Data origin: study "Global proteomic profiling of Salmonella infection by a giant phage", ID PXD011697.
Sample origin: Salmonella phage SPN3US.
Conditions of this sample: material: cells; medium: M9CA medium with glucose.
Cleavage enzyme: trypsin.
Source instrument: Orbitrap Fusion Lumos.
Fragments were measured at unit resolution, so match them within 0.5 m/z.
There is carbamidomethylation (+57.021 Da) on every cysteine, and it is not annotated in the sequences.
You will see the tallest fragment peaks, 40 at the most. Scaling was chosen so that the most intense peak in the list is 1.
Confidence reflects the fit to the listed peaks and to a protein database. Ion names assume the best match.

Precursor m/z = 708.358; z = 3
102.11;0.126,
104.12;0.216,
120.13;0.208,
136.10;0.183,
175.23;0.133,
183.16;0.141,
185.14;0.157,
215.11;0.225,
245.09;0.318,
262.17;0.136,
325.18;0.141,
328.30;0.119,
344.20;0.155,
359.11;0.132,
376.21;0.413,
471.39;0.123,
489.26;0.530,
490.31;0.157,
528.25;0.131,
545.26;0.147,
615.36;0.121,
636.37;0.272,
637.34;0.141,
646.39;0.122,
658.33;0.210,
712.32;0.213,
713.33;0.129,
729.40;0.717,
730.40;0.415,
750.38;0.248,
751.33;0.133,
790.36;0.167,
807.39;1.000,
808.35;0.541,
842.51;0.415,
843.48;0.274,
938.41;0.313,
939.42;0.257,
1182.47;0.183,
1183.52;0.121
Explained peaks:
y1 175.23
y2 262.17
y3 376.21
y4 489.26
y5 636.37
y6 750.38
y7 807.39
y8 938.41
y10 1182.47
b3 325.18
b5 545.26
b6 658.33
b7 729.40
b8 842.51
b9^2 471.39
y3-NH3 359.11
b5-NH3 528.25
b7-NH3 712.32
y4^2 or y2-NH3 245.09
y7-NH3 or y14^2 790.36
immonium M 104.12
immonium F 120.13
immonium Y 136.10
y4 M+1 490.31
y5 M+1 637.34
b7-NH3 M+1 713.33
b7 M+1 730.40
y6 M+1 751.33
y7 M+1 808.35
b8 M+1 843.48
y10 M+1 1183.52
Best match: NPIGYLAIVDEMGNFINSR
Certainty: 0.99
PTMs: none
Elemental formula: C94H147N25O29S
Intensity explained: 86%
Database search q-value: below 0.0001
From protein: Putative virion structural protein 8 (SPN3US_0081, G5DEH4)
Protein positions: 354-372
Protein's organism: Salmonella phage
Order not shown by the fragments: N1-I3, G4-Y5, D10-E11